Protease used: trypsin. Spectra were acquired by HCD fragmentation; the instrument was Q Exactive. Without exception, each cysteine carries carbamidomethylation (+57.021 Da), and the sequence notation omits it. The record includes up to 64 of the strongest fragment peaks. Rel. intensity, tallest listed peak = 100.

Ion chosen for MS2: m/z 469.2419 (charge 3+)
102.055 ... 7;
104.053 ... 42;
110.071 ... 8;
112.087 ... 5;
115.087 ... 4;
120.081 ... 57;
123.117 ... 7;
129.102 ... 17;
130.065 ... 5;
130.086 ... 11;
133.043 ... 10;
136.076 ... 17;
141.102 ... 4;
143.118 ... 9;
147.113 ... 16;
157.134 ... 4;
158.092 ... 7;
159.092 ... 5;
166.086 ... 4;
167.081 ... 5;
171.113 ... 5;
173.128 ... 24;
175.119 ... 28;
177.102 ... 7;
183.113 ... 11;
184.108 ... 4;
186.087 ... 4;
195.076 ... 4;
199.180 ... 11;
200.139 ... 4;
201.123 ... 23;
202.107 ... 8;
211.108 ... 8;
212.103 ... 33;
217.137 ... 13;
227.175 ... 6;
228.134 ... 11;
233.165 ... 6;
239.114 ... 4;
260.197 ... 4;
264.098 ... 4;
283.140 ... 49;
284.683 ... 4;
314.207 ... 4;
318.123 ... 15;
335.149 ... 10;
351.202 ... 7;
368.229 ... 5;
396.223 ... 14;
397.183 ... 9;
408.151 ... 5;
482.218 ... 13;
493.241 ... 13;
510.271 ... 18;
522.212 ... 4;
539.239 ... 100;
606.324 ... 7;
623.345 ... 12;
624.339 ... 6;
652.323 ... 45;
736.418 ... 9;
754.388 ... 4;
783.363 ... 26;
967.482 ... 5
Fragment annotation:
y(1)	175.119
y(2)	335.149
y(3)	482.218
y(4)	539.239
y(5)	652.323
y(6)	783.363
y(8)	967.482
b(2)	228.134
b(5)	510.271
b(6)	623.345
b(7)	754.388
y(1)-NH3	158.092
y(2)-NH3	318.123
y(4)-NH3	522.212
b(2)-NH3	211.108
b(5)-NH3	493.241
b(6)-NH3	606.324
a(2)	200.139
int IG-CO	143.118
int IG	171.113
int NP-CO	184.108
int NA	186.087
int NP	212.103
int PNA	283.140
int PNAL	396.223
int NPNA	397.183
M immonium	104.053
R-NH3 immonium	112.087
F immonium	120.081
C(cam) immonium	133.043
Peptide: INPNALMIGFCR - 0.99
Modifications: only the fixed ones | Molecular formula: C61H100N18O16S2 | Calculated mass: 1404.7006 Da | Precursor error: +2.3 ppm | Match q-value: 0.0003 | Measured neutral mass: 1404.704 Da | Residues the ladder does not order: I1-N2, P3-N4